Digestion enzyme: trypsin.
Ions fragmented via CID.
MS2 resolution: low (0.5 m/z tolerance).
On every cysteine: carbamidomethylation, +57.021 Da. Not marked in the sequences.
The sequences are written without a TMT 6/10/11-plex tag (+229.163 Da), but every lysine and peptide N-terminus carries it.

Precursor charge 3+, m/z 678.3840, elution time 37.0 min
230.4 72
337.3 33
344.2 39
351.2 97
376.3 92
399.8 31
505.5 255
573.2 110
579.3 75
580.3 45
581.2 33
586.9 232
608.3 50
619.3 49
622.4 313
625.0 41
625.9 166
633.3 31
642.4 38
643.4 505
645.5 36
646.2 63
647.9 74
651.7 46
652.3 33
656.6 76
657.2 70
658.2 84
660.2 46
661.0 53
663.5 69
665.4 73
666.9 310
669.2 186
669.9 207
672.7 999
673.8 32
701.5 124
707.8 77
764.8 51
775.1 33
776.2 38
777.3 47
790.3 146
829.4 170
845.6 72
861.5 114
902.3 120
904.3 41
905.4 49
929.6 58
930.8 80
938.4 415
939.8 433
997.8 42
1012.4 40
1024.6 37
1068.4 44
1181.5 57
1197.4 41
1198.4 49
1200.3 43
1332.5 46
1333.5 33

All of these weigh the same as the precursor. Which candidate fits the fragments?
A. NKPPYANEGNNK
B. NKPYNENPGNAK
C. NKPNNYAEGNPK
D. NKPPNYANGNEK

NKPPNYANGNEK, candidate D. Ion matches (b and y): 13 for A, 10 for B, 10 for C and 18 for D.

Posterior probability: 99%
Peaks accounted for: 672.7 [precursor-H2O+++], 622.4 [b7++], 666.9 [y10++], 505.5 [b5++], 586.9 [b6++], 829.4 [b11++], 790.3 [y5], 701.5 [b2], 861.5 [y6], 351.2 [b2++], 376.3 [y1], 845.6 [y11++], 619.3 [y3], 344.2 [b1], 1024.6 [y7], 399.8 [b3++]